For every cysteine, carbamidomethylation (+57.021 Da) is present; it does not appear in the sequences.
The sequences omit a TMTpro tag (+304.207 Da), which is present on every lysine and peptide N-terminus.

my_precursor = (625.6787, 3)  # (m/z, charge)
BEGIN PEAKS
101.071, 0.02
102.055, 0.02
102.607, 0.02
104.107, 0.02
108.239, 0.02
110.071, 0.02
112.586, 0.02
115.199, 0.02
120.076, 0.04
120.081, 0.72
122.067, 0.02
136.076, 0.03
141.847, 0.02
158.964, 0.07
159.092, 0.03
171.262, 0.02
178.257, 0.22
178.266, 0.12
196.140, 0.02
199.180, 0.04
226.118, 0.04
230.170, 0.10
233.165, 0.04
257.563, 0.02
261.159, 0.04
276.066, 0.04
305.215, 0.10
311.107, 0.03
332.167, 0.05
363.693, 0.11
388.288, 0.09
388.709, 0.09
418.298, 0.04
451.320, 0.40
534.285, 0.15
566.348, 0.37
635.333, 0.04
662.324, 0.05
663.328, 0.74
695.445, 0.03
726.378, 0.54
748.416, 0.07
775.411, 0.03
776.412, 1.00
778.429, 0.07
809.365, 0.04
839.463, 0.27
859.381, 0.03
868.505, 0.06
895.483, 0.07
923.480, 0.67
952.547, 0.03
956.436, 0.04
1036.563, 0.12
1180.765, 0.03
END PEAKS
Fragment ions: 451.320 (y1), 566.348 (y2), 726.378 (y3), 363.693 (y3^2), 839.463 (y4), 952.547 (y5), 534.285 (b3), 663.328 (b4), 776.412 (b5), 923.480 (b6), 1036.563 (b7), 635.333 (a4), 748.416 (a5), 895.483 (a6), 233.165 (int IF-CO), 261.159 (int IF), 276.066 (int CD), 102.055 (Imm-E), 120.081 (Imm-F), 305.215 (whole tag)
Interpretation: GGDEIFLLCDK [secure, 99%]
Elemental formula: C71[13C]14H137N15[15N]4O25S
Calculated mass: 1874.0105 Da
Share of listed intensity explained: 78%
Backbone bonds with an ion: 8 of 10
Residues whose order the peaks leave open: G1-D3

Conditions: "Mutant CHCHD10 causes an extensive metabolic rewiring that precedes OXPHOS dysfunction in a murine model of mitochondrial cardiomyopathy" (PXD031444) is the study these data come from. Origin (species): Mus musculus. The sample: material: heart. Digestion enzyme: trypsin. Spectra were acquired by HCD fragmentation; the instrument was Orbitrap Fusion Lumos.